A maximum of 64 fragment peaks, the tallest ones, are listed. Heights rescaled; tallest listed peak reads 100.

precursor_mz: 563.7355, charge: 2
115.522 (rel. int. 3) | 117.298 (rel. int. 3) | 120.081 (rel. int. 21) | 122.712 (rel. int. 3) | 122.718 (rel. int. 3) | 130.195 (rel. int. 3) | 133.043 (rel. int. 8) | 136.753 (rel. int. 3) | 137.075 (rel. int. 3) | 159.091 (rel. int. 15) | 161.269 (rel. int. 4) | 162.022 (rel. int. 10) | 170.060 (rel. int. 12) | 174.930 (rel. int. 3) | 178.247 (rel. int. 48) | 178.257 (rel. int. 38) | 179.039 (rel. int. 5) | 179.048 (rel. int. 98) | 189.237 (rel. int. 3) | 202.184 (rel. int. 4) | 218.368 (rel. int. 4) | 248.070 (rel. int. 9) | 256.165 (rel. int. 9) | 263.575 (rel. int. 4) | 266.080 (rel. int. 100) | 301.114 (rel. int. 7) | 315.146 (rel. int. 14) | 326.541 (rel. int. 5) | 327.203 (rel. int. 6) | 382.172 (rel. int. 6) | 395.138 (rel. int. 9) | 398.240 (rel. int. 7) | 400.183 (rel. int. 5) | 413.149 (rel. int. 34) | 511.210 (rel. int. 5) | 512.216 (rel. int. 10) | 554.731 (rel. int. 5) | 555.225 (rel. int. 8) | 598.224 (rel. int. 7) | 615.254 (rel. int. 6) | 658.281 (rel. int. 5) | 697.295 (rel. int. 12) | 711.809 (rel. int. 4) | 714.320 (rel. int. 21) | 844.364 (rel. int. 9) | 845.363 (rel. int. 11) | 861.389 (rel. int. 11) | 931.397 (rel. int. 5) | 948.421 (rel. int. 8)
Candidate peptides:
  WQEGNVFSC(+57.02) [99%]
Precursor mass error: +1.3 ppm
Matched intensity: 66%
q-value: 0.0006
Taxon: Homo sapiens
Explained peaks:
120.081  immonium F
133.043  immonium C(cam)
159.091  immonium W
179.048  y1
248.070  y2-H2O
266.080  y2
301.114  int(EGN)
315.146  b2
395.138  y3-H2O
400.183  int(EGNV)
413.149  y3
512.216  y4
554.731  parent-H2O 2+
555.225  parent-NH3 2+
598.224  b5-NH3
615.254  b5
697.295  b6-NH3
714.320  b6
844.364  b7-NH3
861.389  b7
931.397  b8-NH3
948.421  b8

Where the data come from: Derived from Homo sapiens. Recorded for this sample: material: blood plasma IgG; clinical group: healthy control. The proteins were cleaved with trypsin. Data were collected with HCD fragmentation on Orbitrap Fusion Lumos.